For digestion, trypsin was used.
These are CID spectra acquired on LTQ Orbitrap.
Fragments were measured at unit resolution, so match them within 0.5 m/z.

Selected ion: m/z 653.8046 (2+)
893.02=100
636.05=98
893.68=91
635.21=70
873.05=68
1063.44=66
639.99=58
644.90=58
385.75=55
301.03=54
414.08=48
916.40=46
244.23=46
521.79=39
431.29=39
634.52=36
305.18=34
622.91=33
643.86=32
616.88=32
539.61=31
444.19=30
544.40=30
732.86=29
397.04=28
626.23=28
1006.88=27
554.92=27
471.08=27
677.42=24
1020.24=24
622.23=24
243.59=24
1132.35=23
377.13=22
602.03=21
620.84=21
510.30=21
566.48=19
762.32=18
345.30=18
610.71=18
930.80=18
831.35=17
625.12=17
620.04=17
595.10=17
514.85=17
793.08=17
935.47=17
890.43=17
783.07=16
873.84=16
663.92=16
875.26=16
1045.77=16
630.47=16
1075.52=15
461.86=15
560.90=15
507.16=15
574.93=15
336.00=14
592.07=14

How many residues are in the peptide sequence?
The peptide is 11 residues long.

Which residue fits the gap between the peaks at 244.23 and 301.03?
For a gap of 56.80, the match is glycine (G), with residue mass 57.02.

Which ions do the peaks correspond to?
677.42 is y5; 1063.44 is y9; 244.23 is b2; 301.03 is b3; 414.08 is b4; 890.43 is b8; 1132.35 is b10; 875.26 is y7-H2O; 397.04 is b4-NH3; 644.90 is parent-H2O++

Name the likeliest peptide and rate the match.
DQGITDEMLER (prob. 99%)

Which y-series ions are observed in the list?
y5 and y9.

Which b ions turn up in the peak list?
b2, b3, b4, b8 and b10.